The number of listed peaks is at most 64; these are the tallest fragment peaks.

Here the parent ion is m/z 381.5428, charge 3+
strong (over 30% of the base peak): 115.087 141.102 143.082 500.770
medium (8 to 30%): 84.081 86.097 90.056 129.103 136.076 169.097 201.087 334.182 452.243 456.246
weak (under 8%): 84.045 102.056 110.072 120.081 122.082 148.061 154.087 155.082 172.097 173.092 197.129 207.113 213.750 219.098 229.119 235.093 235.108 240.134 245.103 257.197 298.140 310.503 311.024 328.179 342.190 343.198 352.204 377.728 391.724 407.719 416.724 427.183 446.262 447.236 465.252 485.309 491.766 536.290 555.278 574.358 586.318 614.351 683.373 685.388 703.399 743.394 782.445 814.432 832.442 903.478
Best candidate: AAPAEEKKVEA
Confidence in the match: high
Other possibilities: nothing close
Modified residues: none
Calculated monoisotopic mass: 1141.5979 Da
Precursor mass error: +7.6 ppm
Bonds covered: 9 of 10
Source protein: Large ribosomal subunit protein P1 (RPLP1, P05386)
Position in protein: 86-96
Order not shown by the fragments: K8-V9
Matched peaks:
a2: 115.087
b2: 143.082
y9++: 500.770
int. AP-CO: 141.102
int. AP: 169.097
y9+++: 334.182
y2-H2O: 201.087
Imm-K-NH3: 84.081
y8++: 452.243
y1: 90.056
int. PAE: 298.140
y8: 903.478
y7: 832.442
Imm-E: 102.056
y4: 446.262
y6-H2O: 685.388
int. PAEE: 427.183
y7-H2O: 814.432
int. VE: 229.119
y5: 574.358
y6-H2O++: 343.198
b3: 240.134
Imm-E-H2O: 84.045
y6: 703.399
y7-H2O++: 407.719
y2: 219.098
y7++: 416.724
y9-H2O++: 491.766
int. PAEEKK: 683.373
int. PAEEK: 555.278
int. KK: 257.197
y10++: 536.290
int. EKKV: 485.309
y6++: 352.204

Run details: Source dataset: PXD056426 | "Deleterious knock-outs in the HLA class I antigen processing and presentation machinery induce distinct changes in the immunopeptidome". Sample organism: Homo sapiens. Sample conditions: strain: HAP1; material: cultured cells; extract: HLA class I immunopeptides (W6/32 immunoprecipitation). Protease digestion: not performed. The spectra come from Q Exactive HF, and fragmentation was by HCD.